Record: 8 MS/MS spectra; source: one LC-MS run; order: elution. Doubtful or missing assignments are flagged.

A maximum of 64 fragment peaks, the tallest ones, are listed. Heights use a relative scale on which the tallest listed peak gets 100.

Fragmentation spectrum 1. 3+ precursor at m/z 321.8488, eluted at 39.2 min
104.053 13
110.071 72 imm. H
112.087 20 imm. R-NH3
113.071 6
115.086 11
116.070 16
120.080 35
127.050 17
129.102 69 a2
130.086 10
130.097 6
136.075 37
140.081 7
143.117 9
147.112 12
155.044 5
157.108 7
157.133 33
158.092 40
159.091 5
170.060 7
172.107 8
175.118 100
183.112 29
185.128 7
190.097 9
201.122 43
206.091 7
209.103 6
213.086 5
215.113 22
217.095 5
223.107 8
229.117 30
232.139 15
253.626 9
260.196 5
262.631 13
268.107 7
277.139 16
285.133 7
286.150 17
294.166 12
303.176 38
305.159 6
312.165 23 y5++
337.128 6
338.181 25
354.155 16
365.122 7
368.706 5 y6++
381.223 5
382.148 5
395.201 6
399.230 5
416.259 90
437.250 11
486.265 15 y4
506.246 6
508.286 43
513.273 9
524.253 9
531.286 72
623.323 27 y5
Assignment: GVALHRPDV
Reliability: 55%

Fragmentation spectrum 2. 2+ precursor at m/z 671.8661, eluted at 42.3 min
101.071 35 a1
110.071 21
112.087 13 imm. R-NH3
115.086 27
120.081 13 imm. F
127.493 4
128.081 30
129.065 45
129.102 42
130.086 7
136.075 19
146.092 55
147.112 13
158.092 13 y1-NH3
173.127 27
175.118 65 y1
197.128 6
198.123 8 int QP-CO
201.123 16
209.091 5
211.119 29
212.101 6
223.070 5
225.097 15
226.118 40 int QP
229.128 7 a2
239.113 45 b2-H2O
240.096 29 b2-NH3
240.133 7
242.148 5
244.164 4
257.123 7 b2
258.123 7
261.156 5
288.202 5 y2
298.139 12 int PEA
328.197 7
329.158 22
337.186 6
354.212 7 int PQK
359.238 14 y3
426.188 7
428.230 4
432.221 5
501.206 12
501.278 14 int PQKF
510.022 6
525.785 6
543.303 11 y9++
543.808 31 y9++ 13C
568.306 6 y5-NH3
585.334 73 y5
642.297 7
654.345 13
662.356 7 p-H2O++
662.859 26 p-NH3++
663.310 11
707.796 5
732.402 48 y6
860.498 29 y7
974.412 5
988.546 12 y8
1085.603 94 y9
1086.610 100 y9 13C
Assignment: QQPQKFPEALR at M+1
Reliability: 99%
Intensity explained: 60%
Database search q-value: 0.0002
Species: Homo sapiens

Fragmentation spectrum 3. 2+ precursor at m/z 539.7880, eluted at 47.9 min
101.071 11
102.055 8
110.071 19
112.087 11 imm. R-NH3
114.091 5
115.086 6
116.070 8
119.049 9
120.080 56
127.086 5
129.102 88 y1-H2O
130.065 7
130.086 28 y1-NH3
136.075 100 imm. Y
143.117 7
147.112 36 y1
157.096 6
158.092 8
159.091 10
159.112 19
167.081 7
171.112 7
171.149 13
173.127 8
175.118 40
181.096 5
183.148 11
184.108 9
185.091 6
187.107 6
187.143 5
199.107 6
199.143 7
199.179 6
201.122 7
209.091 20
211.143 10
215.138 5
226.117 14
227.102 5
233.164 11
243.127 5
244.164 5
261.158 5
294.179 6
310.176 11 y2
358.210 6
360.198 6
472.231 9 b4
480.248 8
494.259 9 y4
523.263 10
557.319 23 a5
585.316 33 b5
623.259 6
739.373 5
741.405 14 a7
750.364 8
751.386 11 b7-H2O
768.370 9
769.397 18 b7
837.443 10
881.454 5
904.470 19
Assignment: RMPSLPSYK
Reliability: 98%
Intensity explained: 44%
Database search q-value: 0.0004
Species: Homo sapiens

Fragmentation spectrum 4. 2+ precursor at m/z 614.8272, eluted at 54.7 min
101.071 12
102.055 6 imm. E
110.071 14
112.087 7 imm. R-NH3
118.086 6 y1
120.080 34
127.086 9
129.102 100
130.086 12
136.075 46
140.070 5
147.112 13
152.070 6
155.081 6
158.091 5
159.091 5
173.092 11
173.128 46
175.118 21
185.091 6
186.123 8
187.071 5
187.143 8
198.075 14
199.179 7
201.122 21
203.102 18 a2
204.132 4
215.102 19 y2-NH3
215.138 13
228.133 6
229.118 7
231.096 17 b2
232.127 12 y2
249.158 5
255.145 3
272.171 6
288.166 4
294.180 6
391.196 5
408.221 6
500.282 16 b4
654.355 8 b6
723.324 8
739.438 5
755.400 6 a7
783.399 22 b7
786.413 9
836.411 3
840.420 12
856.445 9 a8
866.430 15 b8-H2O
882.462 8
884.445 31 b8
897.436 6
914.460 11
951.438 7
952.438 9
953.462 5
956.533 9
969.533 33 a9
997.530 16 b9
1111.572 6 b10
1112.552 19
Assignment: TELRPGETLNV
Reliability: 99%
Intensity explained: 29%
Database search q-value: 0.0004
Species: Homo sapiens

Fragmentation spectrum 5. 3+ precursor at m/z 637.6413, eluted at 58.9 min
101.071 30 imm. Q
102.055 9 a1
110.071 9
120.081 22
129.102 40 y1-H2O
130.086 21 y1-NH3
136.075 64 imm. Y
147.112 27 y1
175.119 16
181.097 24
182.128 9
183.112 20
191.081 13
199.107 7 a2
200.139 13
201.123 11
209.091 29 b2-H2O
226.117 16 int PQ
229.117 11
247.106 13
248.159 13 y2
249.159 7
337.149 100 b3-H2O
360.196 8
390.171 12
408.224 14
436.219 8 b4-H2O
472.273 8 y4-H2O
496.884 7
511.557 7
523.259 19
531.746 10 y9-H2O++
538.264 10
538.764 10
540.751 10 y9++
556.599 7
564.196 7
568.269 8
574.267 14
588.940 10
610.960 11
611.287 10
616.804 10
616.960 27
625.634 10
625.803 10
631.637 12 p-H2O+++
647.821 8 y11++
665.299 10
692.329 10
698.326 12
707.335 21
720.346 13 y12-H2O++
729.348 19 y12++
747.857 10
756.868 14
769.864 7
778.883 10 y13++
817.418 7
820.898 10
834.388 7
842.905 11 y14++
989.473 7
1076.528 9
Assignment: EPQVYTLPPSRDELTK + a calcium ion in place of two protons (+37.947 Da) (site open)
Reliability: 40%

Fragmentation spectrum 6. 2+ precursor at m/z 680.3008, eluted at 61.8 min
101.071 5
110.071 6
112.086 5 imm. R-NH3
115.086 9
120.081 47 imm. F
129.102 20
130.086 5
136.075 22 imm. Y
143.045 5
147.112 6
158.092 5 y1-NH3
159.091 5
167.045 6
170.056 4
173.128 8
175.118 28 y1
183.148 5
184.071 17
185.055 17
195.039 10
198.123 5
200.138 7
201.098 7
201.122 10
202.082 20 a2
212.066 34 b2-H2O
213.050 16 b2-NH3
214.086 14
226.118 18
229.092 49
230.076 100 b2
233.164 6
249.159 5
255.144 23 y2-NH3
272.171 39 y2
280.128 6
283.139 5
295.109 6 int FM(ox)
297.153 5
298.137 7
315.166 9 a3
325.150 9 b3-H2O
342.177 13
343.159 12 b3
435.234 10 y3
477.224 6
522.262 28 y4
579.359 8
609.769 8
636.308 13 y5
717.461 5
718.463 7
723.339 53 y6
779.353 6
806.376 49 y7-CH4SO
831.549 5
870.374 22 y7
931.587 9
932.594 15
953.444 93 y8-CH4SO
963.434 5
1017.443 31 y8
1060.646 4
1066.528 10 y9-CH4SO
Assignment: N(deam)NIFM(ox)SNSYPR
Reliability: 60%
Competing matches: NN(deam)IFM(ox)SNSYPR (40%)
Species: Homo sapiens

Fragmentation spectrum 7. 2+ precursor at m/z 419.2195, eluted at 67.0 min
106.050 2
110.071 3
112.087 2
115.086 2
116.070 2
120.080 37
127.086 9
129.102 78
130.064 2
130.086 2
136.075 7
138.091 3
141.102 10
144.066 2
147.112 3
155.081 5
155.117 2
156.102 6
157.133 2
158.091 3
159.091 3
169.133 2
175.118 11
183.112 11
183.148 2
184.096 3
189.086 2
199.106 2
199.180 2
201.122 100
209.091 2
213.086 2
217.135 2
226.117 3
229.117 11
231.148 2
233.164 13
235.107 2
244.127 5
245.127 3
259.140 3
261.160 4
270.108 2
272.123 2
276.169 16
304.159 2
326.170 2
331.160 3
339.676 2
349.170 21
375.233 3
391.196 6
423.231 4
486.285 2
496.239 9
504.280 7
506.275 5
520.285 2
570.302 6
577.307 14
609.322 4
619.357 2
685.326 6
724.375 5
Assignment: no peptide assigned

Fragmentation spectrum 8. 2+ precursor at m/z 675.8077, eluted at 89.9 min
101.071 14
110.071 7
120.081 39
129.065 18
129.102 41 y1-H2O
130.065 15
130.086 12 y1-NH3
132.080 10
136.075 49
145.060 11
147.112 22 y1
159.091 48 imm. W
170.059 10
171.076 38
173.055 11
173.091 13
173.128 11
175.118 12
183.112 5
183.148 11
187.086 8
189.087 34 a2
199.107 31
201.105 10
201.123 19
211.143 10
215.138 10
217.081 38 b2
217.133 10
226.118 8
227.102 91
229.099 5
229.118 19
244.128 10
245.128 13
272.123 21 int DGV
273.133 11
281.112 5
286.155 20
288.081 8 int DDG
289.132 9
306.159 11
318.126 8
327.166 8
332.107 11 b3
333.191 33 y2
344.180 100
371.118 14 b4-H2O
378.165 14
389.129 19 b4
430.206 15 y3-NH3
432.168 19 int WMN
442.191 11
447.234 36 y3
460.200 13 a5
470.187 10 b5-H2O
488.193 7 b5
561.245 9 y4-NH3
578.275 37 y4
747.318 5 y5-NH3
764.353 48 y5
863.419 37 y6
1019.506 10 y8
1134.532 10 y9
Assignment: TDDGVVWMNWK
Reliability: 99%
Intensity explained: 44%
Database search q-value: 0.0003
Species: Homo sapiens

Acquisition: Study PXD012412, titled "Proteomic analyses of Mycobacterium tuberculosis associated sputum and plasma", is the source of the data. The study covers Mycobacterium tuberculosis and Homo sapiens. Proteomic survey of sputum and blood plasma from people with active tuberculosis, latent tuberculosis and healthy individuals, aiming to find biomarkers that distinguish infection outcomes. Proteins digested by filter-aided sample preparation (FASP) with trypsin; shotgun LC-MS/MS on an Ultimate 3000 nano-LC coupled to a Q Exactive mass spectrometer, data-dependent acquisition. Sample details: extract: FASP tryptic digest. The digest was prepared with trypsin. Spectra were acquired by HCD fragmentation; the instrument was Q Exactive.